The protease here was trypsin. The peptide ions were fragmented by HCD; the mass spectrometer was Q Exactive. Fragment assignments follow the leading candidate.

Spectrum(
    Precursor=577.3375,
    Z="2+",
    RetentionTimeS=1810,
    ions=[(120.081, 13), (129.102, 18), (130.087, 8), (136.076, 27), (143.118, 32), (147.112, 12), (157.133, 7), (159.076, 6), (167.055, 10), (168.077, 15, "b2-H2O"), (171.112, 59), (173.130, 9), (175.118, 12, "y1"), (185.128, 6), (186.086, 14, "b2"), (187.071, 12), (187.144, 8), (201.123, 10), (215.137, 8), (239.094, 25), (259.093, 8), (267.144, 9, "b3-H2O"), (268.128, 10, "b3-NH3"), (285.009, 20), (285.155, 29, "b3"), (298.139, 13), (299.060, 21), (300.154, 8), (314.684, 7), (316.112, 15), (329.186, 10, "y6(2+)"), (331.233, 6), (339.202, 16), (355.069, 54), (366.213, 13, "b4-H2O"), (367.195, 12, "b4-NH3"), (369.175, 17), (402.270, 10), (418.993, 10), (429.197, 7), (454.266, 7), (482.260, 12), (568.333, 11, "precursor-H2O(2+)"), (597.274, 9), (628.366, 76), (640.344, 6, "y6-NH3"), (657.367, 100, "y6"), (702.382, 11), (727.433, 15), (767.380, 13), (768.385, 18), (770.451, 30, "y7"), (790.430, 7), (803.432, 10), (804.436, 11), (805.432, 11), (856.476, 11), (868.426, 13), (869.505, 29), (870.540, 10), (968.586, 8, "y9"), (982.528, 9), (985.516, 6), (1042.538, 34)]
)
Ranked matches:
  QGVVLPATNVR (99%)
Monoisotopic mass: 1152.6615 Da; Cleavages seen: 5 of 10; Measured neutral mass: 1152.660 Da